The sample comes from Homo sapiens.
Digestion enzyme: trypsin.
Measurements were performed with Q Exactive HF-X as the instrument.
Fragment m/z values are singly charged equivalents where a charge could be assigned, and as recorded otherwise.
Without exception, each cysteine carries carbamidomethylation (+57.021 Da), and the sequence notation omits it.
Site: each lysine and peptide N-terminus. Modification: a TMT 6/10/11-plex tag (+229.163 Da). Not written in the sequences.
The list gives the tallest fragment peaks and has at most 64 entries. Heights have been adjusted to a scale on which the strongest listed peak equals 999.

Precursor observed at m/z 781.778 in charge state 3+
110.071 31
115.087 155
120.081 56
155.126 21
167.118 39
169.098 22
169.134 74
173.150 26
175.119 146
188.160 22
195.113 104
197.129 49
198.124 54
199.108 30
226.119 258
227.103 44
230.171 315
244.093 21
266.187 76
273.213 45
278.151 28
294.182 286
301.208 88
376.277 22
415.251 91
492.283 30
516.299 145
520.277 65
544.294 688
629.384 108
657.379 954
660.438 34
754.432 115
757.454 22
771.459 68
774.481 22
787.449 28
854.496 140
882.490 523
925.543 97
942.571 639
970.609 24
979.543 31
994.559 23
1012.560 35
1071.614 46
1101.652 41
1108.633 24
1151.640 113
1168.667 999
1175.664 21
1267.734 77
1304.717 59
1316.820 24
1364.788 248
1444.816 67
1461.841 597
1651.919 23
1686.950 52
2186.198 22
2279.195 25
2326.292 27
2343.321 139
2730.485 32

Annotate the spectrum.
| m/z | ion |
|---|---|
| 175.12 | y1 |
| 660.44 | y4 |
| 774.48 | y5 |
| 942.57 | y7 |
| 1071.61 | y8 |
| 1168.67 | y9 |
| 1267.73 | y10 |
| 1364.79 | y11 |
| 1461.84 | y12 |
| 1686.95 | y14 |
| 301.21 | b1 |
| 415.25 | b2 |
| 544.29 | b3 |
| 657.38 | b4 |
| 754.43 | b5 |
| 882.49 | b6 |
| 979.54 | b7 |
| 1175.66 | b9 |
| 757.45 | y5-NH3 |
| 925.54 | y7-NH3 |
| 1151.64 | y9-NH3 |
| 1444.82 | y12-NH3 |
| 273.21 | a1 |
| 516.30 | a3 |
| 629.38 | a4 |
| 854.50 | a6 |
| 2343.32 | precursor |
| 167.12 | internal-PP-CO |
| 169.10 | internal-PA |
| 169.13 | internal-PV-CO |
| 195.11 | internal-PP |
| 197.13 | internal-PV |
| 198.12 | internal-PQ-CO |
| 199.11 | internal-PE-CO |
| 226.12 | internal-PQ |
| 227.10 | internal-PE |
| 244.09 | internal-NE |
| 294.18 | internal-PPV |
| 520.28 | internal-PPVPE |
| 230.17 | tag ion |

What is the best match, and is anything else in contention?
1. ANELPQPPVPEPANAGKR (prob. 99%)

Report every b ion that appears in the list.
b1, b2, b3, b4, b5, b6, b7 and b9.

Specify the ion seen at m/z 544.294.
The m/z 544.294 peak is b3, meaning the first 3 residues (ANE), charge 1+.